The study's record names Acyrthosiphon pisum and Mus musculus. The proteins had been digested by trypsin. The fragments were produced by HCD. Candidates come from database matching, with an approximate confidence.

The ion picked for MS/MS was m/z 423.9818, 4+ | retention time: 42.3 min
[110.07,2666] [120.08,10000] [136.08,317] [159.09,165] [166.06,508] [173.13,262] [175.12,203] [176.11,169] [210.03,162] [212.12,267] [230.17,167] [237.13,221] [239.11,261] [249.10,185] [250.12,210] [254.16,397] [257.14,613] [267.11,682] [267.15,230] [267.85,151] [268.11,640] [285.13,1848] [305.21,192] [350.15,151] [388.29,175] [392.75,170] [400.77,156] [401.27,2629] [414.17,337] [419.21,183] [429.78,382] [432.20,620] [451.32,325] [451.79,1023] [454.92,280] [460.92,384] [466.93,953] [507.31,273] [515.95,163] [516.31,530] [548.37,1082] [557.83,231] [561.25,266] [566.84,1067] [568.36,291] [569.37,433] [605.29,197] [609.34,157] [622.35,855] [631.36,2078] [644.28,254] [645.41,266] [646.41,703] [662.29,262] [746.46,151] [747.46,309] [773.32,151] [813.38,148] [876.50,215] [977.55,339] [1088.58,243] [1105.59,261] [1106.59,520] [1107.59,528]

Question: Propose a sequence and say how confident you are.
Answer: FFHETETPRPK[TMTpro] (99%)

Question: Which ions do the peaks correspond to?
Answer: 120.08 is immonium F; 110.07 is immonium H; 401.27 is y4^2; 631.36 is y8^2; 285.13 is int FH; 548.37 is y2; 566.84 is y7^2; 451.79 is y5^2; 466.93 is y9^3; 622.35 is y8-H2O^2; 267.11 is int HE; 432.20 is b3; 257.14 is int FH-CO; 516.31 is y6^2; 254.16 is int PR; 414.17 is int FHE; 451.32 is y1; 507.31 is y6-H2O^2; 561.25 is b4; 662.29 is b5; 239.11 is int HE-CO; 644.28 is b5-H2O; 557.83 is y7-H2O^2; 267.15 is a2; 305.21 is cleaved tag; 249.10 is int HE-H2O; 392.75 is y4-NH3^2; 515.95 is y10^3; 773.32 is b6-H2O; 267.85 is y4^3

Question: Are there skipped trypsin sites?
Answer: No.